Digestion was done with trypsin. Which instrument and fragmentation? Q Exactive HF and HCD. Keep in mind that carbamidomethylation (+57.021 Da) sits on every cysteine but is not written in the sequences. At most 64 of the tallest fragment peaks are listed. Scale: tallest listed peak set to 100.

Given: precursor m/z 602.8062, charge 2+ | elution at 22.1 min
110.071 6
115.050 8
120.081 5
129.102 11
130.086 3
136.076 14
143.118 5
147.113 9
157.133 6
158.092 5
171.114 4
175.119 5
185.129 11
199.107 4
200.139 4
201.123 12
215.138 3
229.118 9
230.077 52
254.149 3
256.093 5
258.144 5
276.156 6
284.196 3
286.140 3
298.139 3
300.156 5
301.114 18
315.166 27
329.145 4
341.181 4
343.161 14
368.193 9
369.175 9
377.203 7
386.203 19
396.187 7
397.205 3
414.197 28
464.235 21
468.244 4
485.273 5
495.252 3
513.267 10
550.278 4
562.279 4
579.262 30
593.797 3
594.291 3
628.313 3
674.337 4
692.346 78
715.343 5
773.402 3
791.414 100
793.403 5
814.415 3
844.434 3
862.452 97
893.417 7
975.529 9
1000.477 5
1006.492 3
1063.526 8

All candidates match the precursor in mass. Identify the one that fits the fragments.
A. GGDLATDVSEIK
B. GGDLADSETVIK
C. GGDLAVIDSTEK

C, i.e. GGDLAVIDSTEK.

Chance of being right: 99%
Marked peaks: b(2) 115.050, y(1)-H2O 129.102, y(1)-NH3 130.086, internal AV-CO 143.118, y(1) 147.113, internal LA-CO 157.133, internal AV 171.114, internal LA 185.129, internal DL-CO 201.123, internal DL 229.118, b(3) 230.077, y(2)-H2O 258.144, y(2) 276.156, internal LAV 284.196, internal GDL 286.140, internal DLA 300.156, a(4) 315.166, b(4) 343.161, y(3) 377.203, a(5) 386.203, b(5)-H2O 396.187, b(5) 414.197, y(4) 464.235, a(6) 485.273, b(6)-H2O 495.252, b(6) 513.267, y(5) 579.262, prec-H2O²⁺ 593.797, prec-NH3²⁺ 594.291, y(6)-H2O 674.337, y(6) 692.346, y(7)-H2O 773.402, y(7) 791.414, y(8)-H2O 844.434, y(8) 862.452, y(9) 975.529